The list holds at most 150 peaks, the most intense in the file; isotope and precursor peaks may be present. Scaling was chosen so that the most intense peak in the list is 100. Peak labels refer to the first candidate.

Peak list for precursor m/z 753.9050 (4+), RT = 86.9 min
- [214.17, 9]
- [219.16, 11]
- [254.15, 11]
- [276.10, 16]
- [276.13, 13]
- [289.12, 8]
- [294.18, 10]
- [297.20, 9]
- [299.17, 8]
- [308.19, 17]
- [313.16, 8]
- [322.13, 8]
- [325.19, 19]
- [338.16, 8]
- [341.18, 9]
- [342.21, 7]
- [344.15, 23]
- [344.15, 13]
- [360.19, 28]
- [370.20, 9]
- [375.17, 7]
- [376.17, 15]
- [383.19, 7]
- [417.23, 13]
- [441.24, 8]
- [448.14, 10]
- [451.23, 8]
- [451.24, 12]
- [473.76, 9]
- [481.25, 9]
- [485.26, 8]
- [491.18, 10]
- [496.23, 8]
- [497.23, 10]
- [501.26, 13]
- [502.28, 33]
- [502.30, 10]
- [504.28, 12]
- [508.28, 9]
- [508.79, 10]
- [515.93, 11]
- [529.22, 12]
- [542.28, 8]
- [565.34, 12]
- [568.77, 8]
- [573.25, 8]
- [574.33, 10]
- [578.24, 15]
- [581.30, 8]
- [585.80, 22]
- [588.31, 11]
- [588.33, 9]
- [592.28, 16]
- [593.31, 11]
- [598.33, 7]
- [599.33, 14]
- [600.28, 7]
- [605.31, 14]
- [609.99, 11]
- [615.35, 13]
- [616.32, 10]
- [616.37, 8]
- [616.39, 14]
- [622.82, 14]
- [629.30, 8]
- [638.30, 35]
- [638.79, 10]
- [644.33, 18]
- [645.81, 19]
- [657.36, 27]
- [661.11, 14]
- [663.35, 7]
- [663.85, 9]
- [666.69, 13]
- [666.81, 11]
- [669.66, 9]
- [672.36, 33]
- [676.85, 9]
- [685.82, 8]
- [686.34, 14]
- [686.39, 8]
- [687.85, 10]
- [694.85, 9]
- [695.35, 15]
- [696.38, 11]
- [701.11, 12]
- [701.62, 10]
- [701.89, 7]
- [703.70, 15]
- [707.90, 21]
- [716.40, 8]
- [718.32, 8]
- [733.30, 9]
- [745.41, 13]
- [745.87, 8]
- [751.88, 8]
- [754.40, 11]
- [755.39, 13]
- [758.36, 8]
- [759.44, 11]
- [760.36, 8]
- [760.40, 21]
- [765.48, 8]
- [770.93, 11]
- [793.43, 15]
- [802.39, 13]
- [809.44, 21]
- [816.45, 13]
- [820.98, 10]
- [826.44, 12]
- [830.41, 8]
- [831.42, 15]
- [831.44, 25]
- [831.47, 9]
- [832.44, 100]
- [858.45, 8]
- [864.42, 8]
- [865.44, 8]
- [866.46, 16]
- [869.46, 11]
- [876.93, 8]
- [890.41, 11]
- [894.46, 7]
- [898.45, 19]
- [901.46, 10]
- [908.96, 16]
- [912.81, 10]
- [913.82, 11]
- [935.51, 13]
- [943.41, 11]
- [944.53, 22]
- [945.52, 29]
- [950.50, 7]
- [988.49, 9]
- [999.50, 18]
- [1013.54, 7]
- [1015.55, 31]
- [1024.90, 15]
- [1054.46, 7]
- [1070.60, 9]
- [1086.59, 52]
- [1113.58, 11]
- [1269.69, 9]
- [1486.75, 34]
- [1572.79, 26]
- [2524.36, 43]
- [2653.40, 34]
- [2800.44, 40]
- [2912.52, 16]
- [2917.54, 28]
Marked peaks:
  294.18 y2
  502.28 y4
  615.35 y5
  308.19 y5++
  831.44 y7
  944.53 y8
  1015.55 y9
  508.28 y9++
  1086.59 y10
  657.36 y13++
  830.41 b9
  598.33 y5-NH3
  869.46 y17-H2O++
  508.79 y9++ M+1
Match: TIMGAVGEAVSKIDDLVGGLAALSELHAFK - probable, 90%
Formula: C134H222N34O42S; Calculated mass: 3011.6002 Da; Matched intensity: 13%; Cleavages seen: 9 of 29; Residues the ladder does not order: T1-A9, V10-V17, G18-L20, S24-E25, H27-A28, F29-K30

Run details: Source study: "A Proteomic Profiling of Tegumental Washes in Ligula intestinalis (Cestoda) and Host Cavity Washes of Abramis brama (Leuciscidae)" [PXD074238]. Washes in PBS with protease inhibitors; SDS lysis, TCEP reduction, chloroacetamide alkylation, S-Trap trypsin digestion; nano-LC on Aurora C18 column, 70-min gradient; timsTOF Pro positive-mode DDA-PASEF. Sample details: extract: PBS wash with protease inhibitors. Protease: trypsin. Data were collected on timsTOF Pro.